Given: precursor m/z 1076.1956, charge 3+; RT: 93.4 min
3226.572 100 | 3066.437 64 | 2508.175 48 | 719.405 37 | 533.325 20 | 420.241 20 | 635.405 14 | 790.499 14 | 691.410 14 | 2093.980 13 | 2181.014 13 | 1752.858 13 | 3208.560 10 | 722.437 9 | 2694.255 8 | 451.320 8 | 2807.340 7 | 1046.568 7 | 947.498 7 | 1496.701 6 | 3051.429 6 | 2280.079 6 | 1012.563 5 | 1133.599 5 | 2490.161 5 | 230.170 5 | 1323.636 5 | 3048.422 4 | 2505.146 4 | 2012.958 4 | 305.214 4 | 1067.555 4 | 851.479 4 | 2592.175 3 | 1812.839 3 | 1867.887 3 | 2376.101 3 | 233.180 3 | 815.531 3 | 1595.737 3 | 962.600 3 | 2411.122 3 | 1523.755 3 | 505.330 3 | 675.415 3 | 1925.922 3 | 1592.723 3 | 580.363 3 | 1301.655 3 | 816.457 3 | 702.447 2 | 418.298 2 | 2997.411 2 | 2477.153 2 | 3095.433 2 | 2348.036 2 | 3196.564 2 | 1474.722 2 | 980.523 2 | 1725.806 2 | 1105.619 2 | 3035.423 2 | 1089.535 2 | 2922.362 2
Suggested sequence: [TMTpro]-DLWPMVSPEDTQSLSFSEESPSK[TMTpro] plus a sodium ion in place of a proton (+21.982 Da), site not determined
Estimated confidence: fairly high
Observed mass: 3225.565 Da
Assigned peaks: {"451.320": "y(1)", "635.405": "y(3)", "722.437": "y(4)", "851.479": "y(5)", "980.523": "y(6)", "1067.555": "y(7)", "1301.655": "y(9)", "1867.887": "y(14)", "2093.980": "y(16)", "2181.014": "y(17)", "2280.079": "y(18)", "2411.122": "y(19)", "2508.175": "y(20)", "2694.255": "y(21)", "2807.340": "y(22)", "420.241": "b(1)", "533.325": "b(2)", "719.405": "b(3)", "816.457": "b(4)", "947.498": "b(5)", "1046.568": "b(6)", "1133.599": "b(7)", "1496.701": "b(10)", "1725.806": "b(12)", "1812.839": "b(13)", "1925.922": "b(14)", "2012.958": "b(15)", "2376.101": "b(18)", "2505.146": "b(19)", "2592.175": "b(20)", "2490.161": "y(20)-18", "505.330": "a(2)", "691.410": "a(3)", "2477.153": "a(19)", "3226.572": "parent", "305.214": "tag ion"}

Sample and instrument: Species of origin: Rattus norvegicus. Conditions of this sample: material: hippocampus; time: aged (70 weeks old at start); tmt mix: ethanol gavage and water gavage rats; fraction: 23. Proteolytic enzyme: trypsin. Instrument used: Q Exactive HF.